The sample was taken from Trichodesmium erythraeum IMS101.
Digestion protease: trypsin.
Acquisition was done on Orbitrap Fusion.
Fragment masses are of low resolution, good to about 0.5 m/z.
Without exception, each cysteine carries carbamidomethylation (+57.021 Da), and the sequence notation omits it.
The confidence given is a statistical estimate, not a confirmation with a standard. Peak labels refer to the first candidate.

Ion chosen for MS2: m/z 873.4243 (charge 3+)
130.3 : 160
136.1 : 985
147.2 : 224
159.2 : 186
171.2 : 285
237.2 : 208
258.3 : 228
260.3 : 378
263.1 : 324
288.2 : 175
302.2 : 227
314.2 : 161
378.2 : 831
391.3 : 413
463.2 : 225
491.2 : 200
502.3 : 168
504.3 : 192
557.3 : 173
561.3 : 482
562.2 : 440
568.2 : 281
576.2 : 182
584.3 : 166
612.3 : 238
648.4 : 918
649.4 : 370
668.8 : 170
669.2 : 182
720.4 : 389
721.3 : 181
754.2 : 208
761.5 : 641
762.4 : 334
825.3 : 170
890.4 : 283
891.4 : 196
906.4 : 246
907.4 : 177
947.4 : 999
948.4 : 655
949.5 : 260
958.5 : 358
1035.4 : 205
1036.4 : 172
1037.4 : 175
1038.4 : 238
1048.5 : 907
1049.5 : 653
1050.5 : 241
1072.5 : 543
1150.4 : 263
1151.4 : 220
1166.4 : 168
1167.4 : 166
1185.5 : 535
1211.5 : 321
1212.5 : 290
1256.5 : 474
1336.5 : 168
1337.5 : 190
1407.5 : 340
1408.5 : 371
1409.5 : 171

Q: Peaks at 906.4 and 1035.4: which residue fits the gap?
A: Between the peaks lies a gap of 129.0, matching glutamate (E), for which the residue mass is 129.0.

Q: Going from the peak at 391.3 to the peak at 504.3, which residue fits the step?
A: The two peaks differ by 113.0; this matches leucine or isoleucine (L/I), residue mass 113.1.

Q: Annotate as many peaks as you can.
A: {"y1": 147.2, "y2": 260.3, "y3": 391.3, "y4": 504.3, "y5": 561.3, "y6": 648.4, "y7": 761.5, "y8": 890.4, "y9": 947.4, "y10": 1048.5, "y11": 1211.5, "b2": 171.2, "b7": 720.4, "b8": 906.4, "b9": 1035.4, "b10": 1150.4, "b10++": 576.2, "b12": 1336.5, "b12++": 669.2, "b13": 1407.5, "imm. Y": 136.1, "imm. W": 159.2, "y6 13C": 649.4, "b7 13C": 721.3, "y7 13C": 762.4, "y8 13C": 891.4, "b8 13C": 907.4, "y9 13C": 948.4, "b9 13C": 1036.4, "y10 13C": 1049.5, "b10 13C": 1151.4, "y11 13C": 1212.5, "b13 13C": 1408.5}

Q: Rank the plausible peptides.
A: LGAQNVHWEDEGAYTGEISGLMLK
Certainty: very strong